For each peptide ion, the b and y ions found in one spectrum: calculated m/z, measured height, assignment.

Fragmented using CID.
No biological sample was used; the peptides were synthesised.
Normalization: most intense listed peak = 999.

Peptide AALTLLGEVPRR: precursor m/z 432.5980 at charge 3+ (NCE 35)
> 143.081, 54 "b2"
> 166.114, 1 "y2^2"
> 175.119, 2 "y1"
> 214.640, 3 "y3^2"
> 256.166, 47 "b3"
> 264.174, 36 "y4^2"
> 328.696, 14 "y5^2"
> 331.220, 1 "y2"
> 357.206, 251 "y6^2"
> 357.213, 251 "b4"
> 413.748, 252 "y7^2"
> 428.273, 1 "y3"
> 470.290, 198 "y8^2"
> 470.297, 198 "b5"
> 520.814, 539 "y9^2"
> 527.341, 2 "y4"
> 561.338, 1 "b11^2"
> 577.356, 999 "y10^2"
> 583.381, 54 "b6"
> 612.875, 49 "y11^2"
> 640.403, 2 "b7"
> 656.384, 1 "y5"
> 713.405, 1 "y6"
> 769.445, 2 "b8"
> 868.514, 1 "b9"

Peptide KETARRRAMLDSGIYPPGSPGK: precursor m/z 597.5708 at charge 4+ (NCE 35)
> 180.100, 1 "b3^2"
> 196.115, 1 "b5^3"
> 204.134, 5 "y2"
> 223.124, 1 "y5^2"
> 248.149, 1 "b6^3"
> 258.145, 4 "b2"
> 271.650, 32 "y6^2"
> 300.182, 1 "b7^3"
> 301.187, 17 "y3"
> 320.177, 549 "y7^2"
> 323.862, 1 "b8^3"
> 359.193, 1 "b3"
> 367.542, 1 "b9^3"
> 388.219, 6 "y4"
> 401.708, 137 "y8^2"
> 430.230, 5 "b4"
> 443.579, 68 "b11^3"
> 445.241, 21 "y5"
> 458.250, 7 "y9^2"
> 472.589, 4 "b12^3"
> 485.289, 4 "b8^2"
> 486.761, 7 "y10^2"
> 491.597, 24 "b13^3"
> 542.293, 354 "y6"
> 549.284, 9 "y16^3"
> 550.809, 6 "b9^2"
> 586.331, 25 "b5"
> 587.791, 29 "y12^2"
> 601.317, 4 "y17^3"
> 607.351, 5 "b10^2"
> 639.346, 727 "y7"
> 644.333, 9 "y13^2"
> 648.348, 12 "b17^3"
> 653.351, 1 "y18^3"
> 664.864, 49 "b11^2"
> 667.355, 12 "b18^3"
> 677.030, 3 "y19^3"
> 696.365, 23 "b19^3"
> 708.380, 5 "b12^2"
> 709.853, 11 "y14^2"
> 710.713, 17 "y20^3"
> 728.716, 14 "b20^3"
> 736.891, 128 "b13^2"
> 742.432, 80 "b6"
> 745.371, 10 "y15^2"
> 793.433, 836 "b14^2"
> 802.409, 123 "y8"
> 823.422, 10 "y16^2"
> 874.965, 999 "b15^2"
> 898.533, 1 "b7"
> 915.493, 3 "y9"
> 923.491, 2 "b16^2"
> 969.570, 1 "b8"
> 972.515, 2 "y10"
> 979.523, 1 "y18^2"
> 1044.044, 1 "b19^2"
> 1059.547, 10 "y11"
> 1065.565, 5 "y20^2"
> 1092.571, 1 "b20^2"
> 1174.574, 1 "y12"
> 1213.695, 1 "b10"
> 1287.658, 1 "y13"
> 1328.722, 1 "b11"

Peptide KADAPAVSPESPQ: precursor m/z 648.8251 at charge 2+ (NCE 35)
> 200.139, 7 "b2"
> 244.129, 464 "y2"
> 315.166, 48 "b3"
> 327.184, 15 "b7^2"
> 331.161, 182 "y3"
> 386.203, 159 "b4"
> 419.227, 6 "b9^2"
> 460.204, 32 "y4"
> 483.256, 39 "b5"
> 527.264, 49 "b11^2"
> 554.293, 116 "b6"
> 557.257, 891 "y5"
> 575.791, 156 "b12^2"
> 644.289, 1 "y6"
> 653.362, 278 "b7"
> 740.394, 999 "b8"
> 743.357, 76 "y7"
> 814.394, 12 "y8"
> 837.446, 25 "b9"
> 911.447, 270 "y9"
> 966.489, 207 "b10"
> 982.484, 41 "y10"
> 1053.521, 872 "b11"
> 1097.511, 8 "y11"
> 1150.574, 75 "b12"
> 1168.548, 46 "y12"

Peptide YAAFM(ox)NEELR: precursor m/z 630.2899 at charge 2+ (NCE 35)
> 235.108, 302 "b2"
> 288.203, 196 "y2"
> 306.145, 215 "b3"
> 404.187, 110 "y6^2"
> 417.246, 174 "y3"
> 453.213, 82 "b4"
> 477.721, 210 "y7^2"
> 513.240, 999 "y8^2"
> 546.288, 111 "y4"
> 548.758, 153 "y9^2"
> 600.249, 209 "b5"
> 660.331, 401 "y5"
> 714.292, 22 "b6"
> 807.367, 643 "y6"
> 843.334, 50 "b7"
> 954.435, 651 "y7"
> 972.377, 115 "b8"
> 1025.472, 724 "y8"
> 1085.461, 91 "b9"
> 1096.509, 45 "y9"

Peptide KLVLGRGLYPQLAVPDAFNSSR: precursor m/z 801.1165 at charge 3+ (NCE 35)
> 232.117, 1 "y4^2"
> 242.186, 6 "b2"
> 262.151, 1 "y2"
> 305.651, 1 "y5^2"
> 341.169, 6 "y6^2"
> 341.255, 6 "b3"
> 349.183, 1 "y3"
> 419.287, 8 "b8^2"
> 447.209, 42 "y8^2"
> 454.339, 8 "b4"
> 463.226, 2 "y4"
> 496.743, 9 "y9^2"
> 511.360, 8 "b5"
> 532.262, 4 "y10^2"
> 549.345, 8 "b10^2"
> 610.294, 43 "y5"
> 613.374, 37 "b11^2"
> 652.833, 5 "y12^2"
> 667.461, 42 "b6"
> 669.916, 125 "b12^2"
> 681.331, 55 "y6"
> 701.360, 56 "y13^2"
> 705.435, 263 "b13^2"
> 724.483, 4 "b7"
> 754.969, 925 "b14^2"
> 782.891, 81 "y14^2"
> 796.358, 3 "y7"
> 803.496, 2 "b15^2"
> 837.567, 18 "b8"
> 839.433, 8 "y15^2"
> 861.009, 26 "b16^2"
> 893.411, 606 "y8"
> 896.528, 16 "b17^2"
> 974.505, 20 "y18^2"
> 992.480, 70 "y9"
> 1000.630, 91 "b9"
> 1031.047, 18 "y19^2"
> 1063.517, 934 "y10"
> 1070.599, 8 "b20^2"
> 1080.582, 58 "y20^2"
> 1097.683, 3 "b10"
> 1114.115, 13 "b21^2"
> 1137.124, 999 "y21^2"
> 1176.601, 20 "y11"
> 1225.742, 12 "b11"
> 1304.659, 1 "y12"
> 1338.826, 7 "b12"
> 1401.712, 7 "y13"
> 1409.863, 5 "b13"
> 1508.931, 14 "b14"
> 1564.775, 3 "y14"

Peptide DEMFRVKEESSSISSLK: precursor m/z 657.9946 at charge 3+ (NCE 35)
> 245.077, 190 "b2"
> 260.197, 53 "y2"
> 274.176, 3 "y5^2"
> 340.147, 14 "b5^2"
> 347.229, 51 "y3"
> 361.208, 9 "y7^2"
> 376.117, 70 "b3"
> 404.724, 19 "y8^2"
> 434.261, 139 "y4"
> 453.729, 28 "b7^2"
> 469.245, 31 "y9^2"
> 518.250, 278 "b8^2"
> 523.186, 66 "b4"
> 533.767, 46 "y10^2"
> 547.345, 136 "y5"
> 582.771, 256 "b9^2"
> 597.814, 142 "y11^2"
> 626.287, 232 "b10^2"
> 634.377, 335 "y6"
> 647.348, 241 "y12^2"
> 669.803, 73 "b11^2"
> 679.287, 145 "b5"
> 713.319, 60 "b12^2"
> 721.409, 399 "y7"
> 725.399, 229 "y13^2"
> 769.861, 70 "b13^2"
> 778.355, 242 "b6"
> 798.933, 642 "y14^2"
> 808.441, 544 "y8"
> 813.377, 97 "b14^2"
> 856.893, 191 "b15^2"
> 864.453, 999 "y15^2"
> 906.450, 200 "b7"
> 913.435, 183 "b16^2"
> 928.975, 27 "y16^2"
> 937.484, 292 "y9"
> 1035.493, 35 "b8"
> 1066.526, 175 "y10"
> 1164.535, 15 "b9"
> 1194.621, 11 "y11"
> 1251.567, 8 "b10"
> 1293.690, 3 "y12"
> 1338.599, 4 "b11"
> 1425.631, 1 "b12"

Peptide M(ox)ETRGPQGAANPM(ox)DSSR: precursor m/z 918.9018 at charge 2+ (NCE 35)
> 349.183, 476 "y3"
> 378.133, 2 "b3"
> 437.198, 2 "b8^2"
> 447.193, 4 "y8^2"
> 464.210, 30 "y4"
> 534.234, 53 "b4"
> 575.251, 2 "y11^2"
> 591.255, 23 "b5"
> 611.245, 2 "y5"
> 652.288, 6 "y13^2"
> 688.308, 6 "b6"
> 708.298, 67 "y6"
> 730.339, 21 "y14^2"
> 780.863, 999 "y15^2"
> 788.330, 17 "b15^2"
> 816.367, 44 "b7"
> 822.341, 62 "y7"
> 831.846, 12 "b16^2"
> 873.388, 298 "b8"
> 893.378, 12 "y8"
> 944.425, 7 "b9"
> 964.415, 15 "y9"
> 1015.463, 25 "b10"
> 1021.437, 39 "y10"
> 1129.505, 104 "b11"
> 1149.495, 3 "y11"
> 1246.548, 45 "y12"
> 1303.570, 87 "y13"
> 1373.594, 3 "b13"
> 1488.621, 498 "b14"
> 1662.685, 12 "b16"

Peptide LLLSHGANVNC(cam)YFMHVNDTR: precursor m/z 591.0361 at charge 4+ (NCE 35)
> 175.119, 2 "y1"
> 196.100, 1 "y3^2"
> 227.175, 54 "b2"
> 253.122, 1 "y4^2"
> 276.167, 103 "y2"
> 291.473, 1 "y7^3"
> 311.190, 4 "b6^2"
> 340.259, 8 "b3"
> 340.496, 8 "y8^3"
> 346.708, 2 "b7^2"
> 371.186, 6 "y6^2"
> 391.194, 6 "y3"
> 394.850, 8 "y9^3"
> 403.730, 16 "b8^2"
> 427.292, 7 "b4"
> 436.706, 16 "y7^2"
> 448.194, 13 "y10^3"
> 453.264, 57 "b9^2"
> 486.208, 55 "y11^3"
> 505.237, 19 "y4"
> 510.240, 53 "y8^2"
> 510.285, 53 "b10^2"
> 519.231, 35 "y12^3"
> 557.245, 10 "y13^3"
> 564.350, 37 "b5"
> 590.301, 1 "b11^2"
> 604.305, 6 "y5"
> 621.372, 4 "b6"
> 645.618, 37 "y16^3"
> 671.787, 67 "y10^2"
> 671.832, 67 "b12^2"
> 674.628, 70 "y17^3"
> 692.409, 17 "b7"
> 695.993, 47 "b18^3"
> 712.323, 999 "y18^3"
> 728.808, 217 "y11^2"
> 729.675, 53 "b19^3"
> 741.364, 13 "y6"
> 750.018, 102 "y19^3"
> 778.343, 30 "y12^2"
> 806.452, 41 "b8"
> 810.887, 2 "b14^2"
> 835.364, 9 "y13^2"
> 870.883, 3 "y14^2"
> 872.404, 6 "y7"
> 879.416, 4 "b15^2"
> 899.393, 12 "y15^2"
> 905.520, 22 "b9"
> 928.950, 1 "b16^2"
> 967.923, 1 "y16^2"
> 1011.439, 2 "y17^2"
> 1019.473, 6 "y8"
> 1019.563, 6 "b10"
> 1043.485, 1 "b18^2"
> 1124.523, 1 "y19^2"
> 1179.594, 1 "b11"
> 1182.536, 7 "y9"

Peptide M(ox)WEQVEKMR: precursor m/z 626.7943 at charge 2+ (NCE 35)
> 175.119, 21 "y1"
> 282.152, 50 "y4^2"
> 306.159, 335 "y2"
> 334.122, 339 "b2"
> 434.254, 514 "y3"
> 460.237, 197 "y7^2"
> 463.165, 419 "b3"
> 474.218, 87 "b7^2"
> 553.277, 323 "y8^2"
> 563.297, 999 "y4"
> 591.223, 520 "b4"
> 662.365, 410 "y5"
> 690.292, 169 "b5"
> 790.424, 837 "y6"
> 819.334, 225 "b6"
> 919.467, 779 "y7"
> 947.429, 72 "b7"
> 1078.470, 151 "b8"
> 1105.546, 191 "y8"

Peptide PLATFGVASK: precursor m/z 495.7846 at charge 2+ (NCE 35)
> 147.113, 3 "y1"
> 211.144, 222 "b2"
> 231.140, 1 "y5^2"
> 234.145, 23 "y2"
> 282.181, 108 "b3"
> 305.182, 44 "y3"
> 355.198, 7 "y7^2"
> 383.229, 45 "b4"
> 404.250, 14 "y4"
> 447.258, 5 "y9^2"
> 461.272, 106 "y5"
> 530.297, 26 "b5"
> 587.319, 7 "b6"
> 608.340, 135 "y6"
> 686.387, 19 "b7"
> 709.388, 258 "y7"
> 757.424, 18 "b8"
> 780.425, 999 "y8"
> 844.456, 12 "b9"
> 893.509, 128 "y9"

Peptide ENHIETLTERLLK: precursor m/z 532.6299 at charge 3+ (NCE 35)
> 147.113, 6 "y1"
> 187.144, 17 "y3^2"
> 191.079, 3 "b3^2"
> 244.093, 43 "b2"
> 260.197, 94 "y2"
> 265.195, 205 "y4^2"
> 312.143, 13 "b5^2"
> 329.716, 28 "y5^2"
> 362.667, 23 "b6^2"
> 373.281, 32 "y3"
> 380.240, 204 "y6^2"
> 381.152, 106 "b3"
> 419.209, 26 "b7^2"
> 436.782, 82 "y7^2"
> 469.733, 24 "b8^2"
> 487.306, 11 "y8^2"
> 494.236, 55 "b4"
> 529.382, 27 "y4"
> 534.254, 10 "b9^2"
> 551.827, 999 "y9^2"
> 608.369, 767 "y10^2"
> 612.304, 69 "b10^2"
> 623.278, 53 "b5"
> 658.425, 172 "y5"
> 668.846, 195 "b11^2"
> 676.898, 443 "y11^2"
> 724.326, 51 "b6"
> 725.388, 619 "b12^2"
> 733.920, 27 "y12^2"
> 759.472, 424 "y6"
> 837.410, 55 "b7"
> 872.556, 31 "y7"
> 938.458, 16 "b8"
> 973.604, 18 "y8"
> 1067.500, 8 "b9"
> 1102.647, 9 "y9"
> 1215.731, 1 "y10"